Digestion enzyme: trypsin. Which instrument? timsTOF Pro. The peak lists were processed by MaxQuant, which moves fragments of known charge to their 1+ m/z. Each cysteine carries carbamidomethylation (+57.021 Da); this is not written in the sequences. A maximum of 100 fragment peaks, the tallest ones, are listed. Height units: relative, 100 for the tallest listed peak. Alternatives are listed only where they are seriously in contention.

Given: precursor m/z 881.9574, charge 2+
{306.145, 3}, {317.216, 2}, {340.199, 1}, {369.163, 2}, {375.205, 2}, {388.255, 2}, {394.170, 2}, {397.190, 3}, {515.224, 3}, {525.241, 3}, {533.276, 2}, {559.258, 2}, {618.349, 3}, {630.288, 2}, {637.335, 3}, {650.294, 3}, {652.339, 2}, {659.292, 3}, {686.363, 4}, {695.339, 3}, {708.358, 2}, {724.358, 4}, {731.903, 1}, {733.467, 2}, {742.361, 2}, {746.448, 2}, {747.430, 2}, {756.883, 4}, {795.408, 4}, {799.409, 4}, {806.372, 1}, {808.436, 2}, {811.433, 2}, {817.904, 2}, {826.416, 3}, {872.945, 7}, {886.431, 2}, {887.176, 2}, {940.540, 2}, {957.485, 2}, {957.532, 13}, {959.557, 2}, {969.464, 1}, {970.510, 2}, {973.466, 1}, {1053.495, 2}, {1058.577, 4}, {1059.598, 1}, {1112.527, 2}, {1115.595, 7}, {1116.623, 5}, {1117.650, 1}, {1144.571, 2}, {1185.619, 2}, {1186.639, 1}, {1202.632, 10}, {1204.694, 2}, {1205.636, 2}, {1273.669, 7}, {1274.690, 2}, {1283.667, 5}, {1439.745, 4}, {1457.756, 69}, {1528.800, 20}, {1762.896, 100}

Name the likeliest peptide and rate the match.
FSAPSASGTPNKETAGLK
Chance of being right: 0.99

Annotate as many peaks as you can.
b(3) 306.15 | y(3) 317.22 | internal-PNK 340.20 | y(4) 388.26 | y(6) 618.35 | b(7)-H2O 630.29 | y(13)(2+) 637.34 | y(7) 746.45 | y(17)-H2O(2+) 799.41 | b(9) 806.37 | prec-H2O(2+) 872.95 | y(9) 957.53 | y(10) 1058.58 | y(11) 1115.60 | y(12)-NH3 1185.62 | y(12) 1202.63 | y(13) 1273.67 | y(15)-H2O 1439.75 | y(15) 1457.76 | y(16) 1528.80 | prec 1762.90

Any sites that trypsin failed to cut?
It contains 1, located after K12.

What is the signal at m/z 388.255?
m/z 388.255, ion y(4), the last 4 residues (AGLK), charge 1+.